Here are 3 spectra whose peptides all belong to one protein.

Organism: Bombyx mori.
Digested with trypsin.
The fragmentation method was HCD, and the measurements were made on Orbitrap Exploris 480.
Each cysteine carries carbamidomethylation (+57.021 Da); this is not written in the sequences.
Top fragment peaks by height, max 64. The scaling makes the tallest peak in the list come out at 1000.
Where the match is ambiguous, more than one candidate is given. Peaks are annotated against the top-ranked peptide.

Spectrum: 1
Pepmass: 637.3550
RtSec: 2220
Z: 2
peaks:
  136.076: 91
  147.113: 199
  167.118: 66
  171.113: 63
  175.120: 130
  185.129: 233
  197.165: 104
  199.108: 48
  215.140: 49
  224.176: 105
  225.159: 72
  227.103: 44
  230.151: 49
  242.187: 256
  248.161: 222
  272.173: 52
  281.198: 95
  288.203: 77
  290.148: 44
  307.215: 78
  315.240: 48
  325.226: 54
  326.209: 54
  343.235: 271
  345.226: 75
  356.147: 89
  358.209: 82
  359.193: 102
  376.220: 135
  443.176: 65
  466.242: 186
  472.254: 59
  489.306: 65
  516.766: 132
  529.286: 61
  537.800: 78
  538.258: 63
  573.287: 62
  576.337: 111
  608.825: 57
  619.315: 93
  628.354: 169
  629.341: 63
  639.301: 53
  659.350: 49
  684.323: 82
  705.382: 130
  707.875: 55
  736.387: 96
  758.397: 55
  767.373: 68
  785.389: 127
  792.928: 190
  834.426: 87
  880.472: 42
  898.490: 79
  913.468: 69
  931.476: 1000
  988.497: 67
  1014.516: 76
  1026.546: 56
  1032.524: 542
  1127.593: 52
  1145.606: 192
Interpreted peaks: y(1) +K = 147.113, y(2) +T = 248.161, y(3) +Q = 376.220, y(4) +I = 489.306, y(5) +S = 576.337, y(6) +E = 705.382, y(7) +E = 834.426, y(8) +P = 931.476, y(8) 2+ = 466.242, y(9) +T = 1032.524, y(9) 2+ = 516.766, y(10) +L = 1145.606, b(2) +KL = 242.187, b(3) +T = 343.235, b(8) = 898.490, b(9) +Q = 1026.546, b(10) +T = 1127.593, y(2)-H2O = 230.151, y(3)-H2O = 358.209, y(3)-NH3 = 359.193, y(8)-H2O = 913.468, y(9)-H2O = 1014.516, b(2)-H2O = 224.176, b(2)-NH3 = 225.159, b(3)-H2O = 325.226, b(3)-NH3 = 326.209, b(8)-H2O = 880.472, a(3) = 315.240, parent-H2O 2+ = 628.354, int TP-CO = 171.113, int TP = 199.108, int LT = 215.140, int PE = 227.103, int PEE = 356.147, int PEES = 443.176, int PEESIQ = 684.323
Proposed sequence: KLTPEESIQTK, probability 99%

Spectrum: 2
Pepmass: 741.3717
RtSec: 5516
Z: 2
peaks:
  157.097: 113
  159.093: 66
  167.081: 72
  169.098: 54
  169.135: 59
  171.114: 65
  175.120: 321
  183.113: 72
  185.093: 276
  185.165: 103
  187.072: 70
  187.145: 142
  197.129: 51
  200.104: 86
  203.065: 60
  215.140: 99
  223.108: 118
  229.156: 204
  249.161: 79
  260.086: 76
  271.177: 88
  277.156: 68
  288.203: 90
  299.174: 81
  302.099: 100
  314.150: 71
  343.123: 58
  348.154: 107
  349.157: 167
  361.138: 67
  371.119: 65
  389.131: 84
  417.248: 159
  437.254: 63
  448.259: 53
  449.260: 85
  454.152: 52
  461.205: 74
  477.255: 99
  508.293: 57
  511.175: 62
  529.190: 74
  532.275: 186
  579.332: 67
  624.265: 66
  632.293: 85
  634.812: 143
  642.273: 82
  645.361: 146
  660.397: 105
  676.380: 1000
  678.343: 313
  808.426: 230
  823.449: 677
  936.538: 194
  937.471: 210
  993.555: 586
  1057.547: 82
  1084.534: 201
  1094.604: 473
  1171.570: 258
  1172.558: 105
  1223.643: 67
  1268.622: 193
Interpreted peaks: y(1) +R = 175.120, y(3) +YV = 437.254, y(4) +A = 508.293, y(5) +A = 579.332, y(6) +P = 676.380, y(7) +F = 823.449, y(8) +L = 936.538, y(9) +G = 993.555, y(10) +T = 1094.604, y(11) +E = 1223.643, b(4)-NH3 = 371.119, b(6)-NH3 = 529.190, b(7)-NH3 = 642.273
Proposed sequence: SNGETGLFPAAYVR, probability 98%

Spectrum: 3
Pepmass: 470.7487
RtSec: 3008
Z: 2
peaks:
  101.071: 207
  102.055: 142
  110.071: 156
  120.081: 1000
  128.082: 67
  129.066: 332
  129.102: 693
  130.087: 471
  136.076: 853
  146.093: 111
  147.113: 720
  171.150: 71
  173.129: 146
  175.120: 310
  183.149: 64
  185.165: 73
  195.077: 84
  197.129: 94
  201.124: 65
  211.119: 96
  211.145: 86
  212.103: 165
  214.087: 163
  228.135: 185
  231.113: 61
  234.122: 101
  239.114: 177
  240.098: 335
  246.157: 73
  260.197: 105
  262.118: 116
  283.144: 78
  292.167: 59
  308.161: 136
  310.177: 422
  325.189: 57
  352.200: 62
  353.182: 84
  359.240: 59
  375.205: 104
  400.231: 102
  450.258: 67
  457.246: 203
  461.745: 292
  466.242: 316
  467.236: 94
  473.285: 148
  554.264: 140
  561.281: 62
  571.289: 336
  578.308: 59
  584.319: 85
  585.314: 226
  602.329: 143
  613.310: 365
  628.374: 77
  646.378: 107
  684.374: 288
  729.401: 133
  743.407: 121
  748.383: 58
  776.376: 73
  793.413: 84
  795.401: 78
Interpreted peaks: y(1) +K = 147.113, y(2) +Y = 310.177, y(3) +F = 457.246, y(4) +N = 571.289, y(5) +I = 684.374, y(1)-H2O = 129.102, y(1)-NH3 = 130.087, y(2)-H2O = 292.167, y(4)-NH3 = 554.264, y(6)-NH3 = 795.401, b(2)-H2O = 239.114, b(2)-NH3 = 240.098, b(3)-H2O = 352.200, b(3)-NH3 = 353.182, b(4)-H2O = 466.242, b(5)-H2O = 613.310, b(6)-H2O = 776.376, a(1) = 101.071, parent-H2O 2+ = 461.745, int IN = 228.135, int NF-CO = 234.122, int NF = 262.118, int INF = 375.205, immonium F = 120.081, immonium Y = 136.076
Proposed sequence: QQINFYK, probability 99%

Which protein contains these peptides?
Sorting nexin (101740506, A0A8R2G958).

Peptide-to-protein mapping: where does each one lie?
SNGETGLFPAAYVR (45-58), KLTPEESIQTK (59-69), QQINFYK (537-543).

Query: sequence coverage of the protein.
32 of its 558 residues (6%).